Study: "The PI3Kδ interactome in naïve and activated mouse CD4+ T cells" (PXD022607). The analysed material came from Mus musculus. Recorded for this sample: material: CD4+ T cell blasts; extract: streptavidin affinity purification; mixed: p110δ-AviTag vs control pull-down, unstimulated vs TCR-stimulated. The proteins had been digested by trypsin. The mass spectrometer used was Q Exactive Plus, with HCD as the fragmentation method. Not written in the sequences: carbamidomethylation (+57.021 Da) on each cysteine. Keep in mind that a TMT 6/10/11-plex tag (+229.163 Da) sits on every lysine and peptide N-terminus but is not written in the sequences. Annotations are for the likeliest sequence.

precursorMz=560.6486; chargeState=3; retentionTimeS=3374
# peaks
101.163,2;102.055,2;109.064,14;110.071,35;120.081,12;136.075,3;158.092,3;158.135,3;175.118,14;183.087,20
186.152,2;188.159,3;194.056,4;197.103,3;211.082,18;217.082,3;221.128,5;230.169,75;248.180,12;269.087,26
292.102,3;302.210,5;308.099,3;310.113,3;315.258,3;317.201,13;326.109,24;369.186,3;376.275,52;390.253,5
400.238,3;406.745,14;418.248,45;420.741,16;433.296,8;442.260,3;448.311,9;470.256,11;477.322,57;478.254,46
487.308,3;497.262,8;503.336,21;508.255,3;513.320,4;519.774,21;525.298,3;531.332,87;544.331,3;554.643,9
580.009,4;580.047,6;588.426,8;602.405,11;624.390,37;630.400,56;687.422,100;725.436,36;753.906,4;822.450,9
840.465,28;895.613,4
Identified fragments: {"376.275": "y1", "477.322": "y2", "624.390": "y3", "725.436": "y4", "497.262": "y6++", "317.201": "b1", "418.248": "b2", "531.332": "b3", "630.400": "b4", "687.422": "b5", "420.741": "b6++", "478.254": "b7++", "822.450": "y5-H2O", "400.238": "b2-H2O", "513.320": "b3-H2O", "519.774": "b8-H2O++", "390.253": "a2", "503.336": "a3", "602.405": "a4", "554.643": "precursor-H2O+++", "840.465": "precursor++", "183.087": "GH(+15.99)-CO internal", "211.082": "GH(+15.99) internal", "217.082": "DT internal", "269.087": "H(+15.99)D internal", "326.109": "GH(+15.99)D internal", "110.071": "H immonium", "120.081": "F immonium", "230.169": "intact tag"}
First choice: STLVGH(+15.99)DTFTK
Estimated confidence: very likely
Monoisotopic mass: 1678.9296 Da | Intensity explained: 83% | Protein: Streptavidin (P22629) | Protein positions: 146-156 | Measured neutral mass: 1678.924 Da